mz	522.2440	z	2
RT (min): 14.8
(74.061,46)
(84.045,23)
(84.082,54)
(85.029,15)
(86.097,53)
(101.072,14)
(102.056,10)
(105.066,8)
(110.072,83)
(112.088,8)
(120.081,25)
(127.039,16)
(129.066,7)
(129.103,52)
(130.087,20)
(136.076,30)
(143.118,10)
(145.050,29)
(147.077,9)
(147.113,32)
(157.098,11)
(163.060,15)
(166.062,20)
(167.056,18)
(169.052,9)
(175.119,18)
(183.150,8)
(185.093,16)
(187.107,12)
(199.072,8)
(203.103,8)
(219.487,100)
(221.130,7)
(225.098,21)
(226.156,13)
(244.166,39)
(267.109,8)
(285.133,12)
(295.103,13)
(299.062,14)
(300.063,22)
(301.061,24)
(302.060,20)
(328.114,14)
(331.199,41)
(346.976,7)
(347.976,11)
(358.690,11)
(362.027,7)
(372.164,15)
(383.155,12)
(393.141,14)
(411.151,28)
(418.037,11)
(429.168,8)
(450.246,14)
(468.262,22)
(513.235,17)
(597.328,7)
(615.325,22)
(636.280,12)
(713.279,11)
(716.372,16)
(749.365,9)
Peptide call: [Gln->pyro-Glu]-QDTTFHSPK
ID confidence: 99%
Formula: C46H66N12O16
Monoisotopic mass: 1042.4720 Da
Mass error: +1.4 ppm
Matched intensity: 47%
Backbone bonds with an ion: 6 of 8
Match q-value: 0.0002
Measured neutral mass: 1042.473 Da
Stretches of unproven order: Q1-T3
Labelled peaks: 110.072 = immonium H, 84.082 = immonium K-NH3, 129.103 = y1-H2O, 74.061 = immonium T, 331.199 = y3, 244.166 = y2, 147.113 = y1, 411.151 = b4-H2O, 120.081 = immonium F, 84.045 = a1, 468.262 = y4, 615.325 = y5, 130.087 = y1-NH3, 513.235 = precursor-H2O++, 716.372 = y6, 372.164 = int. FHS, 450.246 = y4-H2O, 101.072 = immonium Q, 328.114 = b3, 226.156 = y2-H2O, 358.690 = y6++, 199.072 = a2

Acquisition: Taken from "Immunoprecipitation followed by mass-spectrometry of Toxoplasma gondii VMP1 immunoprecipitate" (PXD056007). Source species: Toxoplasma gondii RH. Recorded for this sample: strain: RH TIR1; material: tachyzoites grown in human foreskin fibroblasts; genotype: parental (RHTIR1); treatment: no auxin (IAA); time: 48 h post-infection; extract: anti-HA immunoprecipitate. The enzyme used for digestion was trypsin. Spectra from Q Exactive HF, fragmentation method HCD.